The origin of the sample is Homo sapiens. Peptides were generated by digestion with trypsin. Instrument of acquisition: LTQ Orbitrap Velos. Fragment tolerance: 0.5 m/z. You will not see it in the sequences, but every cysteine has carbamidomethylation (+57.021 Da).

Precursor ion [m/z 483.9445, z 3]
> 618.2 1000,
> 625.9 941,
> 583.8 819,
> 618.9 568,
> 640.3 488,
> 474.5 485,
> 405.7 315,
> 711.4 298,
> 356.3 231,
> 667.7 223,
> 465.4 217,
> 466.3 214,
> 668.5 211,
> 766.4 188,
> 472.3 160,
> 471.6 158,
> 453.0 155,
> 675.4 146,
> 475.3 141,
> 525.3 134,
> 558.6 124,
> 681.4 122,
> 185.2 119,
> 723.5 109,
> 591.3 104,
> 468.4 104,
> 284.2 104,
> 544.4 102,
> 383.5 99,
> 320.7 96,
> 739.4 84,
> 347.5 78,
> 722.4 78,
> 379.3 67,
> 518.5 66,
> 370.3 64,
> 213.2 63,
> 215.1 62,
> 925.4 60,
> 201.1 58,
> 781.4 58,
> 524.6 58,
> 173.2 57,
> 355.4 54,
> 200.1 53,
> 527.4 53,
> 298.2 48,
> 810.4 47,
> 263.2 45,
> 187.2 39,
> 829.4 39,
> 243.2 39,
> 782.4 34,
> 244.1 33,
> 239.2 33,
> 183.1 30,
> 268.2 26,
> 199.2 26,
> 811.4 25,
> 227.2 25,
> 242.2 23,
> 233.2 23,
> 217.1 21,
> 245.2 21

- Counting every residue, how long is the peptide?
  It has 12 residues.

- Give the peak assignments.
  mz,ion
711.4,y6
356.3,y6++
527.4,y9++
583.8,y10++
284.2,b2
199.2,b3++
739.4,b6
370.3,b6++
379.3,b3-H2O
320.7,b5++ or y5++
405.7,y7++ or b7++
525.3,y4 or b4
640.3,y5 or b5

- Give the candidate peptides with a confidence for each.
  FK[+8.0142]LQDVADSFK[+8.0142]K[+8.0142]
Certainty: 0.99

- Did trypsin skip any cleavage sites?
  None.

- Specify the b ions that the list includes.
  b2, b3 and b6.

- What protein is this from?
  RANBP2-like and GRIP domain-containing protein 1 (RGPD1, P0DJD0), residues 1432 to 1443 (shared; other genes: 6).

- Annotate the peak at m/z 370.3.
  The annotation at m/z 370.3 is b6++, which stands for the first 6 residues (FKLQDV), charge 2+.